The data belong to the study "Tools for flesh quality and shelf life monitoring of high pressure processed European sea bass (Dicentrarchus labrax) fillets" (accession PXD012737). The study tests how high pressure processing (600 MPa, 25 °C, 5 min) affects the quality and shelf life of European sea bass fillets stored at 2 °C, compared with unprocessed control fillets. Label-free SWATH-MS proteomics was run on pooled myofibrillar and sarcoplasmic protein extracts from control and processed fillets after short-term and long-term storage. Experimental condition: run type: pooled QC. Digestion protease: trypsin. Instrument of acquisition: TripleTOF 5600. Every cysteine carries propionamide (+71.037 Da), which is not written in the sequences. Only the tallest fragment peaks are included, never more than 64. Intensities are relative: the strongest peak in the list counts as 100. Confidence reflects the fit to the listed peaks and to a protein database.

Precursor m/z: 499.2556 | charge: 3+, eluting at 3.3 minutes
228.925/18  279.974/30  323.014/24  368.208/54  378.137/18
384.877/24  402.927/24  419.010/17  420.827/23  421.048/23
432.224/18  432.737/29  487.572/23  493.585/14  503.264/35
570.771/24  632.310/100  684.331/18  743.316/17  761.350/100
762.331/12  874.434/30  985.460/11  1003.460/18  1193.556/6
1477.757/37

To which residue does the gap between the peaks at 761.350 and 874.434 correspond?
Subtraction gives 113.084, which matches the residue mass of leucine or isoleucine (L/I) (113.084).

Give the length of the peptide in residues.
It has 12 residues.

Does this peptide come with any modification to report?
None to report.

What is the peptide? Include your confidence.
KVQHELEEAQER
Assignment confidence: 99%
Alternatives: n/a

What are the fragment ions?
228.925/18 [?]  279.974/30 [?]  323.014/24 [?]  368.208/54 [b6++]  378.137/18 [?]
384.877/24 [?]  402.927/24 [?]  419.010/17 [?]  420.827/23 [?]  421.048/23 [?]
432.224/18 [y3]  432.737/29 [b7++]  487.572/23 [?]  493.585/14 [prec-NH3+++]  503.264/35 [y4]
570.771/24 [y9++]  632.310/100 [y5]  684.331/18 [y11++]  743.316/17 [?]  761.350/100 [y6]
762.331/12 [?]  874.434/30 [y7]  985.460/11 [y8-H2O]  1003.460/18 [y8]  1193.556/6 [?]
1477.757/37 [?]

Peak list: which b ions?
b6 and b7.